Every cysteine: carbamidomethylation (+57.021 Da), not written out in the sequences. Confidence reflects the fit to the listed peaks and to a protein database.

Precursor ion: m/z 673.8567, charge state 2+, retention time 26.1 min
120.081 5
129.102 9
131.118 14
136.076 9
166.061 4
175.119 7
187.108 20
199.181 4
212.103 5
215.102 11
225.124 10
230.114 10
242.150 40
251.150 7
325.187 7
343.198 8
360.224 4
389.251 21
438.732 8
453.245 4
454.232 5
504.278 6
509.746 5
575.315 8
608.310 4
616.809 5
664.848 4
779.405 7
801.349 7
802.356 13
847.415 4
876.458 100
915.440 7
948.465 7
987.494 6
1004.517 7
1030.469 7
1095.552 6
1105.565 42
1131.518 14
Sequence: IQTQPGFAN(deam)TLR [confident, 99%]
Modifications: deamidation on N9 | Chemical formula: C59H95N17O19 | Theoretical neutral mass: 1345.6990 Da | Mass error: -0.1 ppm | Cleavages seen: 8 of 11 | Measured neutral mass: 1345.699 Da
What each peak is: 120.08 -> immonium F, 175.12 -> y1, 212.10 -> internal QT-H2O, 225.12 -> b2-NH3, 230.11 -> internal QT, 242.15 -> b2, 325.19 -> b3-H2O, 343.20 -> b3, 389.25 -> y3, 438.73 -> y8++, 453.25 -> b4-H2O, 454.23 -> b4-NH3, 504.28 -> y4, 575.32 -> y5, 608.31 -> b6-NH3, 664.85 -> prec-H2O++, 779.41 -> y7, 876.46 -> y8, 987.49 -> y9-NH3, 1004.52 -> y9, 1105.57 -> y10

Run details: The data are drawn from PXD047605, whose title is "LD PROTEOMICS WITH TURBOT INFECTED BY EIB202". Sample from Scophthalmus maximus. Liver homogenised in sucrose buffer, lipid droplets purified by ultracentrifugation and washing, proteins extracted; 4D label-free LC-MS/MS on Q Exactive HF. The sample: material: liver lipid droplets; time: 48 hours post-injection; treatment: PBS injection (control). Proteolysis was carried out with trypsin. The peptide ions were fragmented by HCD; the mass spectrometer was Q Exactive HF.